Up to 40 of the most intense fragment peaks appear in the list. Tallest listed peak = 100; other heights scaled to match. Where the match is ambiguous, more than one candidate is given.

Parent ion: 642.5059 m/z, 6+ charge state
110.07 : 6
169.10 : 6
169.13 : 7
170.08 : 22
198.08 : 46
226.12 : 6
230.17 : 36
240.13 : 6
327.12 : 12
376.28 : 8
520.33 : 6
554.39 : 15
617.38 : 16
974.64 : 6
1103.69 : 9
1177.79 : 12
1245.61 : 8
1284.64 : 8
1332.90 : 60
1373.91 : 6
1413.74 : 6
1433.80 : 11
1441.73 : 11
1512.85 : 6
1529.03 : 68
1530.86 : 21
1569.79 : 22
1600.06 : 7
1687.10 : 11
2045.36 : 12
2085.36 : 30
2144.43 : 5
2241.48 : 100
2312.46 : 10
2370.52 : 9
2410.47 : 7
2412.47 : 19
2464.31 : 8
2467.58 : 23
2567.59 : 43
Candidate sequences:
  [Acetyl]-MEEGGRDK[TMT6plex]APVQPQQSPAAAPGGTDEK[TMT6plex]PSGK[TMT6plex], probable, 90%
Molecular formula: C155[13C]12H272N43[15N]3O55S
Error: -0.5 ppm
Intensity explained: 23%
Protein: 26S proteasome non-ATPase regulatory subunit 2 (PSMD2, Q13200)
Residues: 1-31
Neutral mass: 3848.992 Da
Residues the ladder does not order: M1-A9, P10-V11, P13-A20, G22-D25, S29-G30
Interpreted peaks:
110.07 : 6 unknown
169.10 : 6 unknown
169.13 : 7 unknown
170.08 : 22 unknown
198.08 : 46 unknown
226.12 : 6 unknown
230.17 : 36 whole tag
240.13 : 6 unknown
327.12 : 12 unknown
376.28 : 8 y1
520.33 : 6 y3
554.39 : 15 unknown
617.38 : 16 y4
974.64 : 6 y5
1103.69 : 9 y6
1177.79 : 12 unknown
1245.61 : 8 b9
1284.64 : 8 unknown
1332.90 : 60 unknown
1373.91 : 6 unknown
1413.74 : 6 a11
1433.80 : 11 y10
1441.73 : 11 b11
1512.85 : 6 y11-H2O
1529.03 : 68 unknown
1530.86 : 21 y11
1569.79 : 22 b12
1600.06 : 7 unknown
1687.10 : 11 unknown
2045.36 : 12 unknown
2085.36 : 30 unknown
2144.43 : 5 unknown
2241.48 : 100 unknown
2312.46 : 10 unknown
2370.52 : 9 unknown
2410.47 : 7 unknown
2412.47 : 19 unknown
2464.31 : 8 unknown
2467.58 : 23 unknown
2567.59 : 43 unknown

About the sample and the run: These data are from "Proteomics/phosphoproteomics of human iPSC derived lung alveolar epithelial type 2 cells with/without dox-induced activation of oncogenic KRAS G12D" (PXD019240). Organism of origin: Homo sapiens. The sample: strain: iPSC line with NKX2-1 GFP and SFTPC tdTomato reporters; material: iPSC-derived alveolar epithelial type 2 cells; genotype: doxycycline-inducible KRAS G12D in AAVS1; extract: whole proteome; tmt mix: doxycycline vs vehicle. Proteolytic enzyme: trypsin. Acquired on Q Exactive HF-X. Fragment m/z values are singly charged equivalents where a charge could be assigned, and as recorded otherwise.